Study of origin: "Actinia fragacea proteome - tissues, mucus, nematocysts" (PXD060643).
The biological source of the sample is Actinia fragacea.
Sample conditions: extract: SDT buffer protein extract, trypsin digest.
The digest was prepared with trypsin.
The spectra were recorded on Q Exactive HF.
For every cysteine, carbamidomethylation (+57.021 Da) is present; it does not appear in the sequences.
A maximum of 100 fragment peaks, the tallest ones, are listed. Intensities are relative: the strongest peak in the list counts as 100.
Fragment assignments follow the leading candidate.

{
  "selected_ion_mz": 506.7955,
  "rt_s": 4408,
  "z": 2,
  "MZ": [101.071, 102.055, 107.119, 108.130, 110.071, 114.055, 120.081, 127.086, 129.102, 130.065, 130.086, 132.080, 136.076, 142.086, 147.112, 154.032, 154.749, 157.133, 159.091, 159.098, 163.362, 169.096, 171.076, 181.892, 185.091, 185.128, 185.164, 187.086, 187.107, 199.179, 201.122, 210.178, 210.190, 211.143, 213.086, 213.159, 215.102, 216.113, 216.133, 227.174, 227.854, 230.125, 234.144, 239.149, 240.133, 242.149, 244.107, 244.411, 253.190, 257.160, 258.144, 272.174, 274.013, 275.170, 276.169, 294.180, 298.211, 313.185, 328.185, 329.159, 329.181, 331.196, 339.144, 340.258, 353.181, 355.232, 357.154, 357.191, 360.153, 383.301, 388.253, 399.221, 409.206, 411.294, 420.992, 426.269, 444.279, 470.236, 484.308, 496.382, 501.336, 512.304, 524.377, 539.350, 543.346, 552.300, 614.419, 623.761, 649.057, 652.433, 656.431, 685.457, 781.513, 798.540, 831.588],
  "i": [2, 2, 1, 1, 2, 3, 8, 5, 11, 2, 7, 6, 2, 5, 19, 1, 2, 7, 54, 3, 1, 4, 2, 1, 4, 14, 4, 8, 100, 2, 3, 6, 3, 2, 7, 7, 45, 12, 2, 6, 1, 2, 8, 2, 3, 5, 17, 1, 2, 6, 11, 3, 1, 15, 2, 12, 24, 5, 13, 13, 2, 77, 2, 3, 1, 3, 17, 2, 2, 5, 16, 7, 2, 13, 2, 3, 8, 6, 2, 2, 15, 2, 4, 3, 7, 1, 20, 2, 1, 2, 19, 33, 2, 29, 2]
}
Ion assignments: y1 +K 147.112, y2 +S 234.144, y3 +P 331.196, y4 +I 444.279, y5 +V 543.346, y5 2+ 272.174, y6 +I 656.431, b1 +(+42.01)-A 114.055, b2 +G 171.076, b3 +W 357.154, b4 +I 470.236, y1-H2O 129.102, y1-NH3 130.086, y2-H2O 216.133, y3-H2O 313.185, y4-H2O 426.269, b3-H2O 339.144, a3 329.159, internal GWI 357.191, imm W 159.091
Best candidate: (+42.01)-AGWIVIPSK
Confidence: confident, 99%
PTMs: acetylation on the N-terminus | Molecular formula: C49H77N11O12 | Theoretical neutral mass: 1011.5753 Da | Error: +1.1 ppm | Explained intensity: 32%
Likely co-fragmented peptide: DVLALLLQK/2 at m/z 506.82, with b2 215.102, y2 275.170, b3 328.185, y3 388.253, b4 399.221, y4 501.336, b5 512.304, y5 614.419, y6 685.457, y7 798.540